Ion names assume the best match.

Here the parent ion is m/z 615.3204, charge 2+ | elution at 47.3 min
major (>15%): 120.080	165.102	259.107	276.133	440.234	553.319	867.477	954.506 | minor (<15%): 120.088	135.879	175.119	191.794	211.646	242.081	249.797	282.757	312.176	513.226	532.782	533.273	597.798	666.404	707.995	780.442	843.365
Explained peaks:
y1 +R: 175.119
y2 +H: 312.176
y3 +Q: 440.234
y4 +I: 553.319
y5 +L: 666.404
y6 +N: 780.442
y7 +S: 867.477
y8 +S: 954.506
b2 +FQ: 276.133
y9-H2O^2: 532.782
y9-NH3^2: 533.273
b2-NH3: 259.107
immonium F: 120.080
Proposed sequence: FQSSNLIQHR (99%)
PTMs: none
Molecular formula: C53H84N18O16
Intensity explained: 84%
Bonds covered: 8 of 9
Taxon: Homo sapiens
Neutral mass: 1228.626 Da
Order not shown by the fragments: F1-Q2

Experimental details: Organism of origin: Homo sapiens. MS/MS fragmentation: HCD.